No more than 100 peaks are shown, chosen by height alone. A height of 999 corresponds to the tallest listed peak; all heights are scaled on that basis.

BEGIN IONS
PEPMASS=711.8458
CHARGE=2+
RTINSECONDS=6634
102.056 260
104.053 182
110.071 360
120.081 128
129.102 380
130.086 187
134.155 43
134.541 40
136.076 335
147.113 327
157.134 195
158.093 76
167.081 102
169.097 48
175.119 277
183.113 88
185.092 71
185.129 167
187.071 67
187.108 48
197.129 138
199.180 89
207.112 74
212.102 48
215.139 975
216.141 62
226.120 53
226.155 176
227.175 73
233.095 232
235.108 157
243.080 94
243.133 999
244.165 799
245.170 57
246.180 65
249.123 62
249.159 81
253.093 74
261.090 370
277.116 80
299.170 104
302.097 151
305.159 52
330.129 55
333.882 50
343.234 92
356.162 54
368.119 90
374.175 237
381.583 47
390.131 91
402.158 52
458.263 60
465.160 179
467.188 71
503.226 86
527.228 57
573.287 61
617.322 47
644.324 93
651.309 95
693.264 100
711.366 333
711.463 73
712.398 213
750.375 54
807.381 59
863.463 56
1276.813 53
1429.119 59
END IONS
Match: IEMELYADDVPK
Confidence: 0.99
Runners-up: none
Modified residues: none
Elemental formula: C63H99N13O22S
Error: +1.6 ppm
Share of listed intensity explained: 64%
Backbone bonds with an ion: 9 of 11
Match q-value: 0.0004
Measured neutral mass: 1421.677 Da
Residues whose order the peaks leave open: I1-E2, E4-L5
Fragment annotation: 102.056 -> immonium E; 104.053 -> immonium M; 129.102 -> y1-H2O+; 130.086 -> y1-NH3+; 136.076 -> immonium Y; 147.113 -> y1+; 187.071 -> internal AD; 197.129 -> internal VP; 207.112 -> internal YA-CO; 215.139 -> a2+; 216.141 -> a2+ 13C; 226.155 -> y2-H2O+; 233.095 -> internal EM-CO; 235.108 -> internal YA; 243.080 -> internal EM-H2O; 243.133 -> b2+; 244.165 -> y2+; 245.170 -> y2+ 13C; 261.090 -> internal EM; 302.097 -> internal ADD; 330.129 -> internal DDV; 343.234 -> y3+; 356.162 -> b3-H2O+; 374.175 -> b3+; 390.131 -> internal EME; 458.263 -> y4+; 465.160 -> internal YADD; 573.287 -> y5+; 644.324 -> y6+; 807.381 -> y7+

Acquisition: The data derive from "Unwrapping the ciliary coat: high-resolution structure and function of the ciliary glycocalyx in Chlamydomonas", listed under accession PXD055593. The sample derives from Chlamydomonas reinhardtii. Experimental condition: strain: M32; genotype: wild type; material: isolated cilia. Cleavage enzyme: trypsin. Tandem mass spectra were obtained on Q Exactive HF by means of HCD fragmentation.